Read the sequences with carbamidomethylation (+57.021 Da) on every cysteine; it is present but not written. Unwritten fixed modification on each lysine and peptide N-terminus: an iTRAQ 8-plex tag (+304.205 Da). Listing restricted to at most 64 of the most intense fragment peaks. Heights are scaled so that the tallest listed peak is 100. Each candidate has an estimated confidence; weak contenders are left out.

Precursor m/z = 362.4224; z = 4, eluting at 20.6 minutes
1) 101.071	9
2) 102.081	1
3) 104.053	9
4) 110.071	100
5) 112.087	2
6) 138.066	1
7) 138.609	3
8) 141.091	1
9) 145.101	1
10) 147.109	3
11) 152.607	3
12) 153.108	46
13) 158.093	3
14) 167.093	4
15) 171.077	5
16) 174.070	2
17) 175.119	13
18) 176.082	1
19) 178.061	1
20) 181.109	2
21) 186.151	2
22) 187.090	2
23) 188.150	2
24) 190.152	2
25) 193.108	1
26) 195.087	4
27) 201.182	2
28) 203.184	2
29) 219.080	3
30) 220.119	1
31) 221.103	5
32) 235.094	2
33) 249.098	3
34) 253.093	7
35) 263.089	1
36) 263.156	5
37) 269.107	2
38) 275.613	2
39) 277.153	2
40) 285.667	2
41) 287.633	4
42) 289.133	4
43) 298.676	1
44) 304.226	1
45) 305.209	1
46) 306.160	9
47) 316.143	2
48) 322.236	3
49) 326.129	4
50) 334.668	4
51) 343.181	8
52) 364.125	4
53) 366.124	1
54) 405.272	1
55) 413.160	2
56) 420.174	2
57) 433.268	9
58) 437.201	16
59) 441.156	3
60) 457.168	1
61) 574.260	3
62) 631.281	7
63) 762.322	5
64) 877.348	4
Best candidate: QHDMGHMMR - 99%
Theoretical neutral mass: 1445.6633 Da | Error: -1.9 ppm | Explained intensity: 68% | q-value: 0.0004 | Source protein: Fibronectin (FN1, A0A8C2PDG4) | Residues: 534-542 | Residues whose order the peaks leave open: none
Matched peaks: 175.119 = y1 | 306.160 = y2 | 437.201 = y3 | 574.260 = y4 | 287.633 = y4++ | 631.281 = y5 | 316.143 = y5++ | 762.322 = y6 | 877.348 = y7 | 433.268 = b1 | 285.667 = b2++ | 343.181 = b3++ | 158.093 = y1-NH3 | 289.133 = y2-NH3 | 420.174 = y3-NH3 | 277.153 = b2-NH3++ | 334.668 = b3-NH3++ | 405.272 = a1 | 167.093 = internal-GH-CO | 195.087 = internal-GH | 235.094 = internal-MM-CO | 253.093 = internal-HD | 263.089 = internal-MM | 269.107 = internal-HM | 326.129 = internal-MGH | 441.156 = internal-HDMG | 457.168 = internal-MGHM | 101.071 = Q immonium | 104.053 = M immonium | 110.071 = H immonium | 112.087 = R-NH3 immonium

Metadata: Source organism: Capra hircus. The proteins had been digested by trypsin. The instrument used was Q Exactive HF.